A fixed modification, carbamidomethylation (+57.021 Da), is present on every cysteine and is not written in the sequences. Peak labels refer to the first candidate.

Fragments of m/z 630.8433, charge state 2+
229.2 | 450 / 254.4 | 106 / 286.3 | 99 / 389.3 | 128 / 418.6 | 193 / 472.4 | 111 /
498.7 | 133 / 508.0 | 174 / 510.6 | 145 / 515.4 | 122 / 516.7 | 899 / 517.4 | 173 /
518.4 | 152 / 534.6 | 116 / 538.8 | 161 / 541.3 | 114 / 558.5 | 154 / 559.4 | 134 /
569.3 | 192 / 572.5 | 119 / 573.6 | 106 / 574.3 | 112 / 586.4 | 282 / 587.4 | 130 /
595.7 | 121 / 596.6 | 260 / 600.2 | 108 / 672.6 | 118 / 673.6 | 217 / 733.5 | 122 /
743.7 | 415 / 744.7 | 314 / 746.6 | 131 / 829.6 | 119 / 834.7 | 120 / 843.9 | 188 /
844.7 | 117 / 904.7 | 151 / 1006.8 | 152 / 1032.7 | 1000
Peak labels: y5 at 515.4, y6 at 586.4, y7 at 733.5, y8 at 834.7, y10 at 1032.7, b7 at 746.6, b9 at 904.7, y2 or b2 at 229.2, y10^2 or b10^2 at 516.7, y6 isotope at 587.4
Leading candidate: IDPTTFASAKPL, probability 99%
Mods: none
Molecular formula: C58H93N13O18
Theoretical neutral mass: 1259.6762 Da
Matched intensity: 42%
Backbone bonds with an ion: 6 of 11
Measured neutral mass: 1259.672 Da
Peptide ends: one end was not made by the enzyme
Order not fixed by the main ion series: I1-D2, P3-T4, S8-A9, K10-L12

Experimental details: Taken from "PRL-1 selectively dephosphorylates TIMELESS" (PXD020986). Sample origin: Drosophila melanogaster. Conditions of this sample: strain: S2; material: cells, immunoprecipitated gel band. Enzyme used for proteolysis: trypsin. Spectra from LTQ Orbitrap Elite, fragmentation method CID. Fragment m/z values are accurate only to about 0.5.